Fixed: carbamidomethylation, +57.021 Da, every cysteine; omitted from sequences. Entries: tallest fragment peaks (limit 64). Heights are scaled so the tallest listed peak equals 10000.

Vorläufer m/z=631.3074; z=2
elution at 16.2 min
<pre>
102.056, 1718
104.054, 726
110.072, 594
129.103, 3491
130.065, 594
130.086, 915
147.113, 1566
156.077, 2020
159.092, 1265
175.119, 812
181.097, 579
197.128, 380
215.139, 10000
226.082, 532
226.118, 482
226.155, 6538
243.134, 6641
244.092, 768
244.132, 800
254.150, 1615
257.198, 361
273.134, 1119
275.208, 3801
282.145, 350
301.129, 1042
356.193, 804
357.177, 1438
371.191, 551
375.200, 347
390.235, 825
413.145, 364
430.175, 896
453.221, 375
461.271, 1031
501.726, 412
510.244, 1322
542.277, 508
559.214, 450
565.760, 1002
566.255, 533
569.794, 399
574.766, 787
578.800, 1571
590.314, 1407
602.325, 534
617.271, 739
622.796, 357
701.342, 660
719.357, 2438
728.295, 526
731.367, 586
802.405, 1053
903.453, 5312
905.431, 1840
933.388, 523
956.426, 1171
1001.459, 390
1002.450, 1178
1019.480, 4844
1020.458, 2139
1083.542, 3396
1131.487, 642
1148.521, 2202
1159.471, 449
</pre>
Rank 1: IENWEEADKK
ID confidence: secure
Molecular formula: C55H84N14O20
Calculated mass: 1260.5986 Da
Explained intensity: 62%
Cleavages seen: 9 of 9
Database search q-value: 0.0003
Residues whose order the peaks leave open: none
Ion assignments: 147.113 y1; 275.208 y2; 390.235 y3; 461.271 y4; 590.314 y5; 719.357 y6; 905.431 y7; 453.221 y7++; 1019.480 y8; 510.244 y8++; 1148.521 y9; 574.766 y9++; 243.134 b2; 357.177 b3; 129.103 y1-H2O; 130.086 y1-NH3; 257.198 y2-H2O; 701.342 y6-H2O; 1002.450 y8-NH3; 501.726 y8-NH3++; 1131.487 y9-NH3; 565.760 y9-H2O++; 566.255 y9-NH3++; 215.139 a2; 622.796 precursor-NH3++; 226.082 int EN-H2O; 244.092 int EN; 244.132 int DK; 273.134 int NW-CO; 301.129 int NW; 430.175 int ENW; 559.214 int ENWE; 102.056 immonium E; 159.092 immonium W

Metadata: Cleaved with trypsin. Fragmentation by HCD; spectra measured on Q Exactive HF.